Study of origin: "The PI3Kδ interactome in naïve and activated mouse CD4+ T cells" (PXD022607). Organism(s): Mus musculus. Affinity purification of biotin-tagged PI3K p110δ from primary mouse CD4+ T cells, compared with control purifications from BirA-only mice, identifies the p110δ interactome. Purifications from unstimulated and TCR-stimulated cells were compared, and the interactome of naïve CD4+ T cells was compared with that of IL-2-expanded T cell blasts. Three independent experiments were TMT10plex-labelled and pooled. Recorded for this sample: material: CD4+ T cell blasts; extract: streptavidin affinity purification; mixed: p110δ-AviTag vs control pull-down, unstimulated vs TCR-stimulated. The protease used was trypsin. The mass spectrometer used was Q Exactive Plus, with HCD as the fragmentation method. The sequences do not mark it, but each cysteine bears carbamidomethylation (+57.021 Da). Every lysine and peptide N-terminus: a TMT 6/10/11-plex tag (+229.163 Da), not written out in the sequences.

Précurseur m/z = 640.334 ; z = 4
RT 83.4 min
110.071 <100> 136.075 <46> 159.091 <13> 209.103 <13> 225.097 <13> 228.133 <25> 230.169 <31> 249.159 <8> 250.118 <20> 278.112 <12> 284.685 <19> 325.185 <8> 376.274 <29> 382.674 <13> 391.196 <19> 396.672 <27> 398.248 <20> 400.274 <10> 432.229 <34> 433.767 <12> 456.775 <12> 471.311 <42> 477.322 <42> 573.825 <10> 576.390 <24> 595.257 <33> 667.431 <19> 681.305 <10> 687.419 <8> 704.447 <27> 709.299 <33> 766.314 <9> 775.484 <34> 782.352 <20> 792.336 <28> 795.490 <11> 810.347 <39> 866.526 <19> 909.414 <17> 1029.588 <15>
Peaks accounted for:
mz,ion
376.274,y1 +K
477.322,y2 +T
576.390,y3 +V
704.447,y4 +Q
775.484,y5 +A
456.775,y6++ +H
573.825,y8++ +FS
432.229,b2 +SD
595.257,b3 +M[Dioxidation]
709.299,b4 +N
810.347,b5 +T
909.414,b6 +V
687.419,y4-NH3
792.336,b5-H2O
681.305,a4
782.352,a5
209.103,HA internal
225.097,SH internal
228.133,LN internal
250.118,NY-CO internal
278.112,NY internal
391.196,LNY internal
110.071,immonium H
136.075,immonium Y
230.169,intact tag
Best candidate: SDM[Dioxidation]NTVLNYIFSHAQVTK - 0.90
Monoisotopic mass: 2557.3252 Da; Intensity explained: 74%; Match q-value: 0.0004; Source protein: Acetyl-CoA carboxylase 1 (Acaca, Q5SWU9); Organism: Mus musculus; Order taken from the database: S1-D2, L7-I10, F11-S12